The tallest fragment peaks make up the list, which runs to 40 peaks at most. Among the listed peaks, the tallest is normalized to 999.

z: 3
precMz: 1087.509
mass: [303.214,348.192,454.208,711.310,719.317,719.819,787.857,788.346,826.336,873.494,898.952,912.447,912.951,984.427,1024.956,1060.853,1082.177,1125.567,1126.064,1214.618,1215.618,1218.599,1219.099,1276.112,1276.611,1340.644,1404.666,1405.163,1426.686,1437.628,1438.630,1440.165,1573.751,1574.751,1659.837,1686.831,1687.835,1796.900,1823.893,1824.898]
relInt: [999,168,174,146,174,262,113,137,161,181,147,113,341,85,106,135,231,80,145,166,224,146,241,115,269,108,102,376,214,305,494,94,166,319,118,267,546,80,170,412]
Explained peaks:
303.214,y2 +KR
454.208,y3 +C(triox)
711.310,y5 +QE
826.336,y6 +D
1437.628,y12
719.317,y12^2
348.192,b3 +ALY
873.494,b7
1214.618,b10 +PED
1573.751,b13 +ETE
1686.831,b14 +L
1823.893,b15 +H
912.447,b15^2
1426.686,b12-H2O
719.819,y12^2 isotope
1215.618,b10 isotope
1438.630,y12 isotope
First choice: ALYLQQRPEDETELHPTLNADDQEC(triox)KR, tentative
Observed mass: 3259.505 Da

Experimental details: The sample analysed here came from Homo sapiens. Recorded for this sample: material: purified recombinant MRN complex with ATM and DNA; strain: Expi293F (expression host); treatment: BS3 crosslinking with 80 bp dsDNA, ATP and ATM; extract: in-gel trypsin digest. Digestion was done with trypsin. Data acquired on Orbitrap Exploris 480. The peak lists were processed by MaxQuant, which moves fragments of known charge to their 1+ m/z.